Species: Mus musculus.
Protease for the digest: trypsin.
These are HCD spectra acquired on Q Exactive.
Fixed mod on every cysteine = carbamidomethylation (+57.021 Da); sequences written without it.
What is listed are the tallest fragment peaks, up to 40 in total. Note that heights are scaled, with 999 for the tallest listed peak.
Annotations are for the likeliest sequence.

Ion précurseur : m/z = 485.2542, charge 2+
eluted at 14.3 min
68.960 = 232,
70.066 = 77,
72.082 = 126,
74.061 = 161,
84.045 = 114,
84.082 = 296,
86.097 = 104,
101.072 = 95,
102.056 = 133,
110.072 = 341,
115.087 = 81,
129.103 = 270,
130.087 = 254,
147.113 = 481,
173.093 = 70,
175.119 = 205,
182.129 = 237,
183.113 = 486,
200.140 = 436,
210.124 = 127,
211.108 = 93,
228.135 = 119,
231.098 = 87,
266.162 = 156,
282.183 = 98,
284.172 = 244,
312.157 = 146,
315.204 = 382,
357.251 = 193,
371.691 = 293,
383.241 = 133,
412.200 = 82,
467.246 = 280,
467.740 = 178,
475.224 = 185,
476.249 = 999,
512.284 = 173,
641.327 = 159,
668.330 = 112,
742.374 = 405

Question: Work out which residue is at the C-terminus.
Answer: That is lysine (K).

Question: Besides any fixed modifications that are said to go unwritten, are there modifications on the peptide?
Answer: No, there is none to report.

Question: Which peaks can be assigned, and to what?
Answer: y1 +K 147.11 | y2 +H 284.17 | y3 +V 383.24 | y4 +E 512.28 | y5 +E 641.33 | y6 +T 742.37 | y6^2+ 371.69 | b2 +QV 228.14 | b7^2+ 412.20 | y1-H2O 129.10 | y1-NH3 130.09 | y2-H2O 266.16 | b2-H2O 210.12 | b2-NH3 211.11 | b3-NH3 312.16 | b6-H2O 668.33 | a1 101.07 | a2 200.14 | precursor-H2O^2+ 476.25 | int TE 231.10 | imm V 72.08 | imm T 74.06 | imm E-H2O 84.05 | imm K-NH3 84.08 | imm E 102.06 | imm H 110.07

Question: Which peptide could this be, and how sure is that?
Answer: QVTEEVHK
Estimated confidence: 0.99
Alternatives: none close